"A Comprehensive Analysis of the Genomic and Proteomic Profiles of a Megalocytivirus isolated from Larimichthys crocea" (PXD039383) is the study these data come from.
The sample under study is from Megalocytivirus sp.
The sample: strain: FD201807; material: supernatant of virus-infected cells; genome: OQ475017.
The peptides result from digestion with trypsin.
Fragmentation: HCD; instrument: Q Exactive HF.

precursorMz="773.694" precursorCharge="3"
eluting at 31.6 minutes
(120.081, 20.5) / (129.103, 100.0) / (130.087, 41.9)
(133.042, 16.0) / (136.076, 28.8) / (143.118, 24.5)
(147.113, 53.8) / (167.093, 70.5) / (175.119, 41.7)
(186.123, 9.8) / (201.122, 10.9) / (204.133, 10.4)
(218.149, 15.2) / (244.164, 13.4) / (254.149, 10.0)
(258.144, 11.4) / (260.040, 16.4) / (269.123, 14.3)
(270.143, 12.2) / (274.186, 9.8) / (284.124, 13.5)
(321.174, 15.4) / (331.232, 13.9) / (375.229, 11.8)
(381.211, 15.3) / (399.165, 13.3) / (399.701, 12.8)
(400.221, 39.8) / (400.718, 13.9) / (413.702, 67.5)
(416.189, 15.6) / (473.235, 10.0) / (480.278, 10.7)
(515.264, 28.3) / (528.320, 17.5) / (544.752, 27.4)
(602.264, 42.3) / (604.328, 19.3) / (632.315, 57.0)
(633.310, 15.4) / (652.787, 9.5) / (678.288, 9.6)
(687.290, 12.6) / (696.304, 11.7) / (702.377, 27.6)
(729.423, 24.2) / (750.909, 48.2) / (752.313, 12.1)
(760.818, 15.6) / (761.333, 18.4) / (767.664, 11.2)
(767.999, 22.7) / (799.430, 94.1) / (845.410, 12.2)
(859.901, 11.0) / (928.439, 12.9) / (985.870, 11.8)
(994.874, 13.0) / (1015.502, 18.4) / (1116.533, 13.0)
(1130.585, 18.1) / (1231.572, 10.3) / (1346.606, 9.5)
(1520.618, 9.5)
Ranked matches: {"NRDFVH(cam)FDDTSEPPTETVR": "90%"}
Modified residues: carbamidomethylation on H6; Bonds covered: 12 of 18; Protein match: Alpha-2-macroglobulin (A2M, Q7SIH1); Species: Bos taurus; Measured neutral mass: 2318.060 Da; Stretches of unproven order: N1-V5, P14-E16
Interpreted peaks:
120.08	F immonium
175.12	y1
274.19	y2
375.23	y3
400.22	y7++
413.70	b6++
544.75	b8++
602.26	b9++
632.32	b5
652.79	b10++
687.29	b11-H2O++
696.30	b11++
702.38	y6
752.31	b12-NH3++
760.82	b12++
799.43	y7
1015.50	y9
1116.53	y10
1231.57	y11
1346.61	y12
1520.62	b12